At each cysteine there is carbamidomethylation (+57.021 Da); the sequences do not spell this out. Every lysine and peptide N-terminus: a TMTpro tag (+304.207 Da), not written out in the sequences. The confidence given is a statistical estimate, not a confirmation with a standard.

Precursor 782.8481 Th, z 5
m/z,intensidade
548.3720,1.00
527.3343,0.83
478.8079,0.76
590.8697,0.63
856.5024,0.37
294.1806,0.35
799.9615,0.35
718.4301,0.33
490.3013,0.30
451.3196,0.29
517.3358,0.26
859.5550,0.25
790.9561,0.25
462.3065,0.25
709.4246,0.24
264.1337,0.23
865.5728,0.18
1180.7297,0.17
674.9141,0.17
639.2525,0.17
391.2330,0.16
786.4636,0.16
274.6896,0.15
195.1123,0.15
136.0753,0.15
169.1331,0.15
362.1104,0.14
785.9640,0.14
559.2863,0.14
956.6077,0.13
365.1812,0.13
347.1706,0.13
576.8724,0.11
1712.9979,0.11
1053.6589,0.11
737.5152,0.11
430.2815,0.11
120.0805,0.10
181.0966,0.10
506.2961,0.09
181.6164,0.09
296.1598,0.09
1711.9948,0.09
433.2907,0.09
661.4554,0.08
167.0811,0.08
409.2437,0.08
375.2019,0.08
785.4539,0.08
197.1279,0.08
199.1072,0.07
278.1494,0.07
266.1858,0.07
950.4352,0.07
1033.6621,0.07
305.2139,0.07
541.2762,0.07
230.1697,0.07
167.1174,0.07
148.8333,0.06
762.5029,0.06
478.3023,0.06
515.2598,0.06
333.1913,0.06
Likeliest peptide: KQPAFPASYIPPS[+79.9663]PPTPPVPVPPPTLPK, likely / KQPAFPASYIPPSPPT[+79.9663]PPVPVPPPTLPK, long shot
Source protein: Ras-associated and pleckstrin homology domains-containing protein 1 (RAPH1, Q70E73); Protein positions: 815-842; Organism: Homo sapiens; Measured neutral mass: 3909.204 Da
Identified fragments for the leading candidate: 120.08 -> imm F; 136.08 -> imm Y; 167.12 -> int. PP-CO; 169.13 -> int. PV-CO; 181.10 -> int. PT-H2O; 195.11 -> int. PP; 197.13 -> int. PV; 199.11 -> int. PT; 274.69 -> y2 2+; 278.15 -> int. PPT-H2O; 294.18 -> int. PPV; 296.16 -> int. PPT; 305.21 -> cleaved tag; 362.11 -> int. PPS[+79.9663]; 391.23 -> int. PPVP; 409.24 -> int. PPTL; 430.28 -> y5 2+; 433.29 -> b2 2+; 451.32 -> y1; 478.81 -> y6 2+; 490.30 -> int. PPVPV; 506.30 -> int. PPPTL; 517.34 -> b4 2+; 527.33 -> y7 2+; 548.37 -> y2; 576.87 -> y8 2+; 590.87 -> b5 2+; 661.46 -> y3; 674.91 -> b7 2+; 709.42 -> b8-H2O 2+; 718.43 -> b8 2+; 737.52 -> b1; 762.50 -> y4; 790.96 -> b9-H2O 2+; 799.96 -> b9 2+; 856.50 -> b10 2+; 859.56 -> y5; 865.57 -> b2; 956.61 -> y6; 1033.66 -> b4; 1053.66 -> y7; 1180.73 -> b5; 1711.99 -> b10; 1713.00 -> b10 M+1

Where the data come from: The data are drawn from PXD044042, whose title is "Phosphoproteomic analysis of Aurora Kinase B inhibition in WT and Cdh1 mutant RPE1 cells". organism=Homo sapiens. Sample conditions: strain: RPE1; material: cells; tmt mix: wild type and Cdh1 mutant, barasertib and untreated. Protein cleavage by trypsin. Instrument and fragmentation method: Orbitrap Eclipse, HCD.